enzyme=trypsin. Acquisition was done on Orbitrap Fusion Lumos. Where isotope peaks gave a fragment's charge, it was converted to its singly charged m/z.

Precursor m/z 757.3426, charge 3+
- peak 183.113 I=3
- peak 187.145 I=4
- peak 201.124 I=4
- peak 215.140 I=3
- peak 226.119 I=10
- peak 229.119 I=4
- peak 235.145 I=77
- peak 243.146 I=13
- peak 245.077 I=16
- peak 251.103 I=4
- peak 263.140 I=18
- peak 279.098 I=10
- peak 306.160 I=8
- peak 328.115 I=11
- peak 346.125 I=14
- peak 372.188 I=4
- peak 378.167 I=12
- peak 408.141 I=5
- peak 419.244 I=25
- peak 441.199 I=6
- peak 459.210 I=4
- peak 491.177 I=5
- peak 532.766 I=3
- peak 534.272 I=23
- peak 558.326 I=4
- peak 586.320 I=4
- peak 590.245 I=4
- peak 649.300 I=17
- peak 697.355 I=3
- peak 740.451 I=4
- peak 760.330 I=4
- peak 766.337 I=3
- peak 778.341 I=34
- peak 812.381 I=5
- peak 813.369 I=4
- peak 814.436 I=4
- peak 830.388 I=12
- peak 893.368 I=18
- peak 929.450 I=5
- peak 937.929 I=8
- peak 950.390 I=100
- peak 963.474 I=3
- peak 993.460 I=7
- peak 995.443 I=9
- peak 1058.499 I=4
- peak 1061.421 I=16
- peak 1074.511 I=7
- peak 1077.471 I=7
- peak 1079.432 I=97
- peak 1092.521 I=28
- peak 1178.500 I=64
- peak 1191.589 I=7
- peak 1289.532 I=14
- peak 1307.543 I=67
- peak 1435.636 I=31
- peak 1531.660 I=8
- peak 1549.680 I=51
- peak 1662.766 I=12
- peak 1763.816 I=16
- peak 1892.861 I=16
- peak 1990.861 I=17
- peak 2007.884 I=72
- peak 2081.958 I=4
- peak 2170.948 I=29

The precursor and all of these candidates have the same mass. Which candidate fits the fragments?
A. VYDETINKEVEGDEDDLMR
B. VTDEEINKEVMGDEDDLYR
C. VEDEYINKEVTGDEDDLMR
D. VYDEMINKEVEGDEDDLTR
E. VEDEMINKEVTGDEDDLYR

VYDETINKEVEGDEDDLMR, candidate A. The matched b and y ions number 22 for A, 4 for B, 9 for C, 7 for D and 2 for E.

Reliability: 0.99
Fragment assignments: y8+ at 950.39, y9+ at 1079.43, a2+ at 235.15, y17+ at 2007.88, y11+ at 1307.54, y10+ at 1178.50, y13+ at 1549.68, y6+ at 778.34, y12+ at 1435.64, y18+ at 2170.95, b9+ at 1092.52, y3+ at 419.24, y4+ at 534.27, b2+ at 263.14, y7+ at 893.37, y17-NH3+ at 1990.86, y5+ at 649.30, y16+ at 1892.86, y9-H2O+ at 1061.42, y15+ at 1763.82, internal DE at 245.08, internal DET at 346.13, y11-H2O+ at 1289.53, internal NK at 243.15, y14+ at 1662.77, b3+ at 378.17, internal DET-H2O at 328.12, internal YD at 279.10, y17-H2O++ at 995.44, y13-H2O+ at 1531.66, y2+ at 306.16, y16-H2O++ at 937.93, b9-H2O+ at 1074.51, y18-NH3++ at 1077.47, b10+ at 1191.59, internal YDE at 408.14, y6-H2O+ at 760.33, internal EV at 229.12, internal TI-CO at 187.15, internal YD-CO at 251.10, internal EV-CO at 201.12, b5-H2O+ at 590.25, internal NKE at 372.19, internal DETI at 459.21, b8+ at 963.47, internal TI at 215.14, y13-H2O++ at 766.34